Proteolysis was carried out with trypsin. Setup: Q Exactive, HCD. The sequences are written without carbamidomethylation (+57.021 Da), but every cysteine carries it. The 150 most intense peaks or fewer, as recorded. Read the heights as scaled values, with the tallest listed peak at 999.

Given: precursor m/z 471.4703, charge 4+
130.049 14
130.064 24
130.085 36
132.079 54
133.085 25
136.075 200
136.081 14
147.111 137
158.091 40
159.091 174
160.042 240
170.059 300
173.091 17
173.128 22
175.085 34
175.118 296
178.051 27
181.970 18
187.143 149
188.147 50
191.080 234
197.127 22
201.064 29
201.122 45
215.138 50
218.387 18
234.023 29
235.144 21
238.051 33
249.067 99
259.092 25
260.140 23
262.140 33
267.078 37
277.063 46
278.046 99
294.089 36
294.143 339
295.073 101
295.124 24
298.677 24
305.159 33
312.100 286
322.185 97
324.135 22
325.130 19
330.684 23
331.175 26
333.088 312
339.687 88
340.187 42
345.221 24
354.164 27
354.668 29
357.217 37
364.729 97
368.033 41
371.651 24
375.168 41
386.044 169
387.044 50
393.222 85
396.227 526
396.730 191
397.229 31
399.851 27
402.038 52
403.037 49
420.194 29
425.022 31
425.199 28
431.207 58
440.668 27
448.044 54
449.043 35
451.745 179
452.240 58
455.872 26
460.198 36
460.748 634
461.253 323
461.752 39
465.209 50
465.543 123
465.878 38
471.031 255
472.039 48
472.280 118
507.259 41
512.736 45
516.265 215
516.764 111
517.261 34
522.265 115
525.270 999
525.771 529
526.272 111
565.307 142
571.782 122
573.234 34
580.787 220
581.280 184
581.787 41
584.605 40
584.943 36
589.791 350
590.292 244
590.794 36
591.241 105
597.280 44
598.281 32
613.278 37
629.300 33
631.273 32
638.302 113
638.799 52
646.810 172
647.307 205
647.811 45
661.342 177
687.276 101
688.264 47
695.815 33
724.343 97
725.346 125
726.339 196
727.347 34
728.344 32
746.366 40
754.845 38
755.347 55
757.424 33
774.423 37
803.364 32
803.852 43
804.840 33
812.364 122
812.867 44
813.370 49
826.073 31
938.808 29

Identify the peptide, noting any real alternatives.
MKDTDNEEEIREAFR
Conf.: 99%

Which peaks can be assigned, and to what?
525.27: y_8(2+), 460.75: y_7(2+), 525.77: y_8(2+) iso1, 396.23: y_6(2+), 589.79: y_9(2+), 461.25: y_7(2+) iso1, 175.12: y_1, 590.29: y_9(2+) iso1, 580.79: y_9-H2O(2+), 516.27: y_8-H2O(2+), 647.31: y_10(2+) iso1, 396.73: y_6(2+) iso1, 581.28: y_9-NH3(2+), 451.75: y_7-H2O(2+), 661.34: y_5-NH3, 646.81: y_10(2+), 812.36: y_13(2+), 522.27: y_4, 638.30: y_10-NH3(2+), 516.76: y_8-H2O(2+) iso1, 526.27: y_8(2+) iso2, 591.24: b_5, 687.28: b_6-H2O, 322.19: y_2, 339.69: y_5(2+), 393.22: y_3, 452.24: y_7-NH3(2+), 755.35: y_12(2+) iso1, 638.80: y_10-NH3(2+) iso1, 813.37: y_13(2+) iso2, 647.81: y_10(2+) iso2, 812.87: y_13(2+) iso1, 803.85: y_13-NH3(2+), 340.19: y_5(2+) iso1, 581.79: y_9-NH3(2+) iso1, 375.17: b_3, 584.61: y_14(3+), 158.09: y_1-NH3, 461.75: y_7(2+) iso2, 754.85: y_12(2+), 774.42: y_6-NH3, 584.94: y_14(3+) iso1, 590.79: y_9(2+) iso2, 460.20: int(KDTD), 573.23: b_5-H2O, 305.16: y_2-NH3, 695.82: y_11-NH3(2+), 803.36: y_13-H2O(2+), 397.23: y_6(2+) iso2, 331.18: y_5-NH3(2+), 259.09: int(EE), 330.68: y_5-H2O(2+), 260.14: b_2

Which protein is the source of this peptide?
Calmodulin-like protein 3 (CALML3, P27482), residues 77 to 91.

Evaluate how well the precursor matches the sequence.
theoretical_mz=471.4704; error=-0.3 ppm.